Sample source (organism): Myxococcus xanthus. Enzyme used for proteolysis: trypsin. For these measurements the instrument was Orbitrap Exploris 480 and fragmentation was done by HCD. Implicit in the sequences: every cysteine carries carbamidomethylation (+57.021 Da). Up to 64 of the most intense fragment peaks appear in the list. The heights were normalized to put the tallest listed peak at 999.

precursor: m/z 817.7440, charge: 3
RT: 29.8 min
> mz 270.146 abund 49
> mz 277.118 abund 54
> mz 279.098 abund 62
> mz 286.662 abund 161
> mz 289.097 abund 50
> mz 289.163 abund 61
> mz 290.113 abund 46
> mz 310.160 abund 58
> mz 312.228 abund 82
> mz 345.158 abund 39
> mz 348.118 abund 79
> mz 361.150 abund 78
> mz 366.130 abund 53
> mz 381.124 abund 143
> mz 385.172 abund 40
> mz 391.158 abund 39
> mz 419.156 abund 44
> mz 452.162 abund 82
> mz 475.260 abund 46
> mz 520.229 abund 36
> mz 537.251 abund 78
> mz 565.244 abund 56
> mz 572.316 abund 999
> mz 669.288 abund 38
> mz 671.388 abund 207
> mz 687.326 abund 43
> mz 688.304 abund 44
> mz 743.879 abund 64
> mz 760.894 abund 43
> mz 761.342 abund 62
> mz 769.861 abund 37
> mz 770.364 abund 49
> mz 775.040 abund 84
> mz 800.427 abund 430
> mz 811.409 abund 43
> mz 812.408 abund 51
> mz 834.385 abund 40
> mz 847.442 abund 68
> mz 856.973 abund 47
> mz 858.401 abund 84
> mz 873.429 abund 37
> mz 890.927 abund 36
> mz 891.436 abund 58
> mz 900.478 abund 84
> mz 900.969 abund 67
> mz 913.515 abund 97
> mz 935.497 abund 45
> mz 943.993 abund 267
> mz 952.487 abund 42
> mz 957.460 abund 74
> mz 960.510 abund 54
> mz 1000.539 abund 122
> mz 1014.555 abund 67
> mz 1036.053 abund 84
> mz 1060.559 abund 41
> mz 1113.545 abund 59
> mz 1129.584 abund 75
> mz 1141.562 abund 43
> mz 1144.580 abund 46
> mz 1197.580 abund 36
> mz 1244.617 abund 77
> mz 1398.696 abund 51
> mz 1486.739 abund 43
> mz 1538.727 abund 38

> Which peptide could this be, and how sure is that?
1. YGCALSSLINKDDTIEVPSVGGR | 99%

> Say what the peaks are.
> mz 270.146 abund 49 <?>
> mz 277.118 abund 54 <?>
> mz 279.098 abund 62 <?>
> mz 286.662 abund 161 <y6(2+)>
> mz 289.097 abund 50 <int GCA>
> mz 289.163 abund 61 <y3>
> mz 290.113 abund 46 <?>
> mz 310.160 abund 58 <?>
> mz 312.228 abund 82 <?>
> mz 345.158 abund 39 <int CAL>
> mz 348.118 abund 79 <?>
> mz 361.150 abund 78 <?>
> mz 366.130 abund 53 <?>
> mz 381.124 abund 143 <b3>
> mz 385.172 abund 40 <?>
> mz 391.158 abund 39 <?>
> mz 419.156 abund 44 <?>
> mz 452.162 abund 82 <b4>
> mz 475.260 abund 46 <y5>
> mz 520.229 abund 36 <?>
> mz 537.251 abund 78 <a5>
> mz 565.244 abund 56 <b5>
> mz 572.316 abund 999 <y6>
> mz 669.288 abund 38 <?>
> mz 671.388 abund 207 <y7>
> mz 687.326 abund 43 <?>
> mz 688.304 abund 44 <?>
> mz 743.879 abund 64 <y14(2+)>
> mz 760.894 abund 43 <?>
> mz 761.342 abund 62 <b14-NH3(2+)>
> mz 769.861 abund 37 <b14(2+)>
> mz 770.364 abund 49 <b14(2+) iso1>
> mz 775.040 abund 84 <?>
> mz 800.427 abund 430 <y8>
> mz 811.409 abund 43 <?>
> mz 812.408 abund 51 <?>
> mz 834.385 abund 40 <b8-H2O>
> mz 847.442 abund 68 <?>
> mz 856.973 abund 47 <y16(2+)>
> mz 858.401 abund 84 <?>
> mz 873.429 abund 37 <?>
> mz 890.927 abund 36 <b16(2+)>
> mz 891.436 abund 58 <b16(2+) iso1>
> mz 900.478 abund 84 <y17(2+)>
> mz 900.969 abund 67 <?>
> mz 913.515 abund 97 <y9>
> mz 935.497 abund 45 <?>
> mz 943.993 abund 267 <y18(2+)>
> mz 952.487 abund 42 <?>
> mz 957.460 abund 74 <?>
> mz 960.510 abund 54 <?>
> mz 1000.539 abund 122 <y19(2+)>
> mz 1014.555 abund 67 <y10>
> mz 1036.053 abund 84 <y20(2+)>
> mz 1060.559 abund 41 <?>
> mz 1113.545 abund 59 <?>
> mz 1129.584 abund 75 <y11>
> mz 1141.562 abund 43 <?>
> mz 1144.580 abund 46 <y22(2+)>
> mz 1197.580 abund 36 <?>
> mz 1244.617 abund 77 <y12>
> mz 1398.696 abund 51 <?>
> mz 1486.739 abund 43 <y14>
> mz 1538.727 abund 38 <b14>

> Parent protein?
Cell division protein FtsA (ftsA, A0AAE6G4H3), residues 260 to 282.

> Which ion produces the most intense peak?
Ion: y6. m/z: 572.316. Corresponds to the last 6 residues (PSVGGR), charge 1+.